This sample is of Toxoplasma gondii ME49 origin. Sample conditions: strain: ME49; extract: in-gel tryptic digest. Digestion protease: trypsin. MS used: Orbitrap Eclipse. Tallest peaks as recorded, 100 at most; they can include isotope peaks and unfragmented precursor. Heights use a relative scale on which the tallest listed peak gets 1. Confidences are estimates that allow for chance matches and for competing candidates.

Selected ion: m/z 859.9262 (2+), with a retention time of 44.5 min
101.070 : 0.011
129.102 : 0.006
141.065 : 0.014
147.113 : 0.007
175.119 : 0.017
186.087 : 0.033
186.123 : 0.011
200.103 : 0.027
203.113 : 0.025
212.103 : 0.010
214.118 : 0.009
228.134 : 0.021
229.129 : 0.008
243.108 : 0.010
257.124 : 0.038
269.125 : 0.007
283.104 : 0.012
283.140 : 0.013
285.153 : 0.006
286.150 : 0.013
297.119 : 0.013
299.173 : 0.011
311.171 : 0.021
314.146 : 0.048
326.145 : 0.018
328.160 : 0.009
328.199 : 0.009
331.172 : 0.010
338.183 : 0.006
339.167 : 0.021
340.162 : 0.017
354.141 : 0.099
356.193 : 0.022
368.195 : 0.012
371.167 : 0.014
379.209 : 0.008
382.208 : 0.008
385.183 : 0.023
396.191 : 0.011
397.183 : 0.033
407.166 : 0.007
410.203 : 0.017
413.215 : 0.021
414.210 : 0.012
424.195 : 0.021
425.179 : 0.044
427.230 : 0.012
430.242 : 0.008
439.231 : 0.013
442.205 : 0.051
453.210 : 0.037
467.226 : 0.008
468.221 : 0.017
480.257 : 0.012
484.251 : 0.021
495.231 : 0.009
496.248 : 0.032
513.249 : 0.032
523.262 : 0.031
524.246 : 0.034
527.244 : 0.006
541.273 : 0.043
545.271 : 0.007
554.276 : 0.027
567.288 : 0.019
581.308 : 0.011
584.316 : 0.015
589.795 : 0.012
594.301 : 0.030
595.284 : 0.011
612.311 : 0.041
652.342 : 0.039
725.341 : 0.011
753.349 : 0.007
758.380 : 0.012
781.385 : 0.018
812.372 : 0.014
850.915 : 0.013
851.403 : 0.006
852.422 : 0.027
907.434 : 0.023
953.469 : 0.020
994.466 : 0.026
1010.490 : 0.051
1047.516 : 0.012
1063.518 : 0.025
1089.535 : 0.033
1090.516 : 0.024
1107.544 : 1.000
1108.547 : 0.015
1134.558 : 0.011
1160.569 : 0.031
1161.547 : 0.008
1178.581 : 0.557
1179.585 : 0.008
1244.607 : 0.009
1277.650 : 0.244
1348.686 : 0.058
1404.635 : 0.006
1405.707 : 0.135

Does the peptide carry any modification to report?
None to report.

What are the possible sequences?
GGAQGAVAPGTAEATTGFR (very strong, 99%)

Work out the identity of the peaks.
101.070 is imm. Q, 175.119 is y1, 186.087 is b3, 200.103 is int AQ, 228.134 is int GAV, 257.124 is int GAQ, 286.150 is a4, 297.119 is b4-NH3, 299.173 is int GAVA, 314.146 is b4, 328.160 is int AQGA, 354.141 is b5-NH3, 356.193 is int QGAV, 371.167 is b5, 379.209 is y3, 414.210 is a6, 424.195 is b6-H2O, 425.179 is b6-NH3, 442.205 is b6, 480.257 is y4, 523.262 is b7-H2O, 524.246 is b7-NH3, 527.244 is int PGTAEA, 541.273 is b7, 545.271 is y11-H2O++, 554.276 is y11++, 581.308 is y5, 584.316 is a8, 589.795 is y12++, 594.301 is b8-H2O, 595.284 is b8-NH3, 612.311 is b8, 652.342 is y6, 758.380 is y16-H2O++, 781.385 is y7, 850.915 is precursor-H2O++, 852.422 is y8, 953.469 is y9, 1010.490 is y10, 1089.535 is y11-H2O, 1090.516 is y11-NH3, 1107.544 is y11, 1108.547 is y11 iso1, 1160.569 is y12-H2O, 1161.547 is y12-NH3, 1178.581 is y12, 1179.585 is y12 iso1, 1277.650 is y13, 1348.686 is y14, 1405.707 is y15
Another precursor seems to contribute: NVTC(+57.02)HLSPC(+57.02)FEQVK, charge 2, m/z 859.90; its peaks: 147.113 is y1, 214.118 is b2, 725.341 is b6, 812.372 is b7, 907.434 is y7, 994.466 is y8, 1244.607 is y10, 1404.635 is y11